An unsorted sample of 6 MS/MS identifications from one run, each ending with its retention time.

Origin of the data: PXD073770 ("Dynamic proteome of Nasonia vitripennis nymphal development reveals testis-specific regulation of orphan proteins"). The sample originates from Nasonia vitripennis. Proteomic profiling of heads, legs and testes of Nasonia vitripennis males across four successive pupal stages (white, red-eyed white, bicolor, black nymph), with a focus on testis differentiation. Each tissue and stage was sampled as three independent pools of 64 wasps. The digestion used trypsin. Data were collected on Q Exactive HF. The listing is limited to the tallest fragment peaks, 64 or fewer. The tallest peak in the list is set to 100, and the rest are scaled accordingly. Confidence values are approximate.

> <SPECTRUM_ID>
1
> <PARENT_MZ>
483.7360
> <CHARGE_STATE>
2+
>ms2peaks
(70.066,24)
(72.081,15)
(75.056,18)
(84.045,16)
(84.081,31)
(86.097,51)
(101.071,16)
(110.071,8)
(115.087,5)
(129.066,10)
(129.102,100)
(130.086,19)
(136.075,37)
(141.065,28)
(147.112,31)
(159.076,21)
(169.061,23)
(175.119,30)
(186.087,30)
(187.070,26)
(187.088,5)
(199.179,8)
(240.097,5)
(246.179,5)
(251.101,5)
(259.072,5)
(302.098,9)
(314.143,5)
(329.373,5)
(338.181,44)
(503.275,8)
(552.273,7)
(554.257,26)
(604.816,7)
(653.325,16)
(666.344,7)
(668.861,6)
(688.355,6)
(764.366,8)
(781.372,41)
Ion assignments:
| m/z | ion |
|---|---|
| 338.18 | y2 |
| 781.37 | y6 |
| 136.08 | Y immonium |
| 186.09 | b2 |
| 175.12 | y1 |
| 554.26 | y4 |
| 169.06 | b2-17 |
| 84.05 | Q-17 immonium |
| 653.33 | y5 |
| 101.07 | Q immonium |
| 72.08 | V immonium |
| 764.37 | y6-17 |
| 187.09 | b2 isotope |
| 314.14 | b3 |
Candidate sequences:
1. GQQVTDYR: 99%
RT (min): 17.9

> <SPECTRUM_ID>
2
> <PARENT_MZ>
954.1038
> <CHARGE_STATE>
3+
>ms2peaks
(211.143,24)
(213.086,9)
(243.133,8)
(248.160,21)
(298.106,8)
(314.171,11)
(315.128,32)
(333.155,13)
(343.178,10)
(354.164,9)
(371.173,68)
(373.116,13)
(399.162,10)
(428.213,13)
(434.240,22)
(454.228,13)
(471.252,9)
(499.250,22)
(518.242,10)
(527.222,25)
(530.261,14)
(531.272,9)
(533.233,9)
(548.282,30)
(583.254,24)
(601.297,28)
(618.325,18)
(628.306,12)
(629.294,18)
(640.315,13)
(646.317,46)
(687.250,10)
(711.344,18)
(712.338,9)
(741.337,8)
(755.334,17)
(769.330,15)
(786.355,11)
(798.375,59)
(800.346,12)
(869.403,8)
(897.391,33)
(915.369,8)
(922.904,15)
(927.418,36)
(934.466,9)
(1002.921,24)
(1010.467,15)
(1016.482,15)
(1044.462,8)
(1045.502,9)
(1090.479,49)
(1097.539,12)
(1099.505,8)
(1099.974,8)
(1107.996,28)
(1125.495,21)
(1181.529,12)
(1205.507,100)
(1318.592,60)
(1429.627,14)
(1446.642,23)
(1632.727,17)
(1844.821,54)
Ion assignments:
| m/z | ion |
|---|---|
| 1205.51 | y9 |
| 371.17 | internal PLC(cam) |
| 1318.59 | y10 |
| 798.38 | y6 |
| 1844.82 | y14 |
| 1090.48 | y8 |
| 646.32 | b6 |
| 927.42 | y7 |
| 315.13 | b3 |
| 548.28 | y4 |
| 1108.00 | y17^2 |
| 527.22 | internal PDWQ |
| 583.25 | internal PLC(cam)PD |
| 211.14 | internal PL |
| 1002.92 | y15^2 |
| 1446.64 | y11 |
| 434.24 | y3 |
| 499.25 | b5 |
| 248.16 | y2 |
| 629.29 | b6-17 |
| 711.34 | y5 |
| 618.33 | a6 |
| 755.33 | internal PDWQID |
| 1632.73 | y12 |
| 922.90 | y14^2 |
| 769.33 | internal PLC(cam)PDW |
| 1016.48 | b9 |
| 1429.63 | y11-17 |
| 373.12 | internal C(cam)PD |
| 428.21 | b4 |
| 628.31 | b6-18 |
| 1181.53 | y18^2 |
| 314.17 | internal ELA |
| 399.16 | internal PDW |
| 518.24 | internal FPLC(cam) |
| 213.09 | internal PD |
| 471.25 | a5 |
| 243.13 | internal EL |
| 298.11 | b3-17 |
Candidate sequences:
1. GQELAFPLC(cam)PDWQIDYESYNWTK: 99%
RT (min): 87.0

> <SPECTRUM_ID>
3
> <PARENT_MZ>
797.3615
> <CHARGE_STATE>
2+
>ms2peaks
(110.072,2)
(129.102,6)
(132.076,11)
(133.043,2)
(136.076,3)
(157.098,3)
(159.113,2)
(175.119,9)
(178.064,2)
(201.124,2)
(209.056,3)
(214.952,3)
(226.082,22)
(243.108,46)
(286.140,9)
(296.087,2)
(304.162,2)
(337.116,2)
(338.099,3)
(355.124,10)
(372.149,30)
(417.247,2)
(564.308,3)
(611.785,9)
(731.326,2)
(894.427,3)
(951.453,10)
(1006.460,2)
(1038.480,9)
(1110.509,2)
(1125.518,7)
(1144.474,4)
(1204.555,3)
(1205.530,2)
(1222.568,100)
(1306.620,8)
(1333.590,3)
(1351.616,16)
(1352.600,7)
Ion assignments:
| m/z | ion |
|---|---|
| 1222.57 | y11 |
| 243.11 | b2 |
| 372.15 | b3 |
| 226.08 | b2-17 |
| 1351.62 | y12 |
| 951.45 | y8 |
| 355.12 | b3-17 |
| 611.79 | y11^2 |
| 175.12 | y1 |
| 1038.48 | y9 |
| 1125.52 | y10 |
| 894.43 | y7 |
| 564.31 | y4 |
| 1333.59 | y12-18 |
| 1204.56 | y11-18 |
| 1205.53 | y11-17 |
| 304.16 | y2 |
| 417.25 | y3 |
| 731.33 | y13-18^2 |
Candidate sequences:
1. NQEPSSGSNEFLER: 99%
RT (min): 37.5

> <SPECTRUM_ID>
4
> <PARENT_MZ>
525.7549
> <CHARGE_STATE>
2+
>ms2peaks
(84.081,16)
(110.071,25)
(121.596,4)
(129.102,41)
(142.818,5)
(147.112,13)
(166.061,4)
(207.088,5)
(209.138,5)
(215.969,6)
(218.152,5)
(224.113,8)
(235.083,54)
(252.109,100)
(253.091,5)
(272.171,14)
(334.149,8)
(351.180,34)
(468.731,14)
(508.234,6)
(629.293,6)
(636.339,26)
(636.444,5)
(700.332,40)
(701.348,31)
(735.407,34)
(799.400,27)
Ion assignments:
| m/z | ion |
|---|---|
| 252.11 | b2 |
| 235.08 | b2-17 |
| 129.10 | y1-18 |
| 700.33 | y6 |
| 351.18 | b3 |
| 735.41 | y7-64 |
| 799.40 | y7 |
| 110.07 | H immonium |
| 84.08 | K-17 immonium |
| 468.73 | y8^2 |
| 147.11 | y1 |
| 224.11 | a2 |
| 334.15 | b3-17 |
| 629.29 | y5 |
| 218.15 | y2 |
Candidate sequences:
1. NHVAYTM(ox)AK: 99%
RT (min): 9.4

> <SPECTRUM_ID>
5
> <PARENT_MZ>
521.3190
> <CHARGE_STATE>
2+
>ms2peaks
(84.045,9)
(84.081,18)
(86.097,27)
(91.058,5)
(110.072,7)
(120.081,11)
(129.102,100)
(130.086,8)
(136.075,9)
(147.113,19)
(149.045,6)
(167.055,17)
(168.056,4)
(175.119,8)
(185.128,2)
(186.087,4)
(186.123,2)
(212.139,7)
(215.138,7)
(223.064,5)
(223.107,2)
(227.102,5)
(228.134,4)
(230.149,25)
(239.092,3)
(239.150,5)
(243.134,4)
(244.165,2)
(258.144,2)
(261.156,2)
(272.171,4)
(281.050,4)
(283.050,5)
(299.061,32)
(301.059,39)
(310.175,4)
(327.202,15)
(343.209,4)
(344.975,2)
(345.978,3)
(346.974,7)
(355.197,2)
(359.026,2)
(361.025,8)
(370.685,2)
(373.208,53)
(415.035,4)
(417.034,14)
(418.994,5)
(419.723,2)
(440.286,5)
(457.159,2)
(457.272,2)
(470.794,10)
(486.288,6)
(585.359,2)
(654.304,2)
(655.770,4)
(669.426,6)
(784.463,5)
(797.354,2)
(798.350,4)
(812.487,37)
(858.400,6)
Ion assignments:
| m/z | ion |
|---|---|
| 129.10 | y1-18 |
| 373.21 | y3 |
| 812.49 | y8 |
| 86.10 | L/I immonium |
| 230.15 | b2 |
| 147.11 | y1 |
| 84.08 | K-17 immonium |
| 327.20 | internal GGIV |
| 470.79 | y9^2 |
| 84.05 | E-18 immonium |
| 130.09 | y1-17 |
| 212.14 | b2-18 |
| 669.43 | b7 |
| 486.29 | y4 |
| 228.13 | internal GGI |
| 258.14 | y2-18 |
| 585.36 | y5 |
| 355.20 | y3-18 |
| 457.27 | b5 |
Candidate sequences:
1. TKGGIVIPEK: 99%
RT (min): 23.9

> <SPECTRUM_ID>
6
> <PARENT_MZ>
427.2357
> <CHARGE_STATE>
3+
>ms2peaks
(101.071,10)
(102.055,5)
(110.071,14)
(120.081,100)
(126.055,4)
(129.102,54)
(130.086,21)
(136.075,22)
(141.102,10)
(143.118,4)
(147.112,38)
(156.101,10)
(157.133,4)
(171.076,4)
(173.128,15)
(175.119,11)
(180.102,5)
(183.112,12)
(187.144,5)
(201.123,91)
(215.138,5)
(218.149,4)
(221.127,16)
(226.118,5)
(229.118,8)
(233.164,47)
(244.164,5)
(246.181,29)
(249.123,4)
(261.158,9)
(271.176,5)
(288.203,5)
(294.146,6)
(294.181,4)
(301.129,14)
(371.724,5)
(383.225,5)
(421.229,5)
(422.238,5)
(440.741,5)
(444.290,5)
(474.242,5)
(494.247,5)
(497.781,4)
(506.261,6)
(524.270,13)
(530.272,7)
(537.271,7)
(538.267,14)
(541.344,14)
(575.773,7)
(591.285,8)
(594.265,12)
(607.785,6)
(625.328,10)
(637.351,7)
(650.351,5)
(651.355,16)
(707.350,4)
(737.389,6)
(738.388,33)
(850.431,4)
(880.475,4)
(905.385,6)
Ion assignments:
| m/z | ion |
|---|---|
| 120.08 | F immonium |
| 129.10 | y1-18 |
| 147.11 | y1 |
| 130.09 | y1-17 |
| 524.27 | y4 |
| 625.33 | b6-18 |
| 101.07 | a1 |
| 637.35 | y5 |
| 506.26 | y4-18 |
| 440.74 | y7^2 |
| 421.23 | precursor-18^3 |
| 383.23 | y6^2 |
| 102.06 | E immonium |
| 294.18 | y2 |
| 880.48 | y7 |
Candidate sequences:
1. QSALDKIETFK: 99%
RT (min): 47.8